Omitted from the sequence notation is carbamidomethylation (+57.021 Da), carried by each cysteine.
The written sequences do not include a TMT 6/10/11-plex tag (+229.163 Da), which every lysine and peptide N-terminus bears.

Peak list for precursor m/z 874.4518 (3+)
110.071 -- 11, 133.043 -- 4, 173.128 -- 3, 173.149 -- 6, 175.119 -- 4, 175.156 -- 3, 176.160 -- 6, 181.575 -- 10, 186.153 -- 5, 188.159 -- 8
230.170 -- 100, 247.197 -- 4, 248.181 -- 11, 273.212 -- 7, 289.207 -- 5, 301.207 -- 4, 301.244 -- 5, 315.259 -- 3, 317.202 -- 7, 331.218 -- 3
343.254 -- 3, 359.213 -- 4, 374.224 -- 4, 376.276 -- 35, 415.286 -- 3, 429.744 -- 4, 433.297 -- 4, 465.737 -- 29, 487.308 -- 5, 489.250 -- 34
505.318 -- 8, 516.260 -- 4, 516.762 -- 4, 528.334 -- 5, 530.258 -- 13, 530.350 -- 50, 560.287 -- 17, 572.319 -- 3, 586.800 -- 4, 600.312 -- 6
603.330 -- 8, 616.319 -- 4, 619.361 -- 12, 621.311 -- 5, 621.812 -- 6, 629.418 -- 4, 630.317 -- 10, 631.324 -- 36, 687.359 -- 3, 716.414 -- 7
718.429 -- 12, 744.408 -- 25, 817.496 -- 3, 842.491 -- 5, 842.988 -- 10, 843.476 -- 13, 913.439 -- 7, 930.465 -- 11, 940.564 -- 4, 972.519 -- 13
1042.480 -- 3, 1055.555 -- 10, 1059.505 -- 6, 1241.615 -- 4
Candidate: ARCPTDELSLSNCAVVNEK
ID confidence: 99%
Modified residues: only the fixed ones
Chemical formula: C103[13C]8H187N29[15N]2O37S2
Calculated mass: 2620.3355 Da
Share of listed intensity explained: 45%
Bond coverage: 10 of 18
From protein: Vesicle-fusing ATPase (Nsf, P46460)
Protein positions: 9-27
Protein's organism: Mus musculus
Precursor neutral mass: 2620.334 Da
Termini: one end was not made by the enzyme
Residues the ladder does not order: R2-D6, L10-A14
Annotated peaks: 133.043 (imm(C(cam))); 230.170 (cleaved tag); 273.212 (a1); 301.207 (b1); 376.276 (y1); 465.737 (b6++); 487.308 (y2-H2O); 505.318 (y2); 530.258 (b7++); 586.800 (b8++); 600.312 (b3-NH3); 616.319 (y9-H2O++); 619.361 (y3); 621.311 (b9-H2O++); 621.812 (b9-H2O++ 13C); 630.317 (b9++); 718.429 (y4); 817.496 (y5); 913.439 (b6-NH3); 930.465 (b6); 1042.480 (b7-NH3); 1059.505 (b7); 1241.615 (b9-H2O)

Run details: Species sampled: Mus musculus. Conditions of this sample: strain: C57BL/6J background; material: hippocampus; time: postnatal day 20; extract: total proteome (phospho-enrichment flow-through), high-pH reversed-phase fraction; tmt mix: 5 control and 5 Ndr1/2 double knockout hippocampi; fraction: high-pH fraction 4. The digest was prepared with trypsin. Run on Orbitrap Eclipse, fragmented with HCD.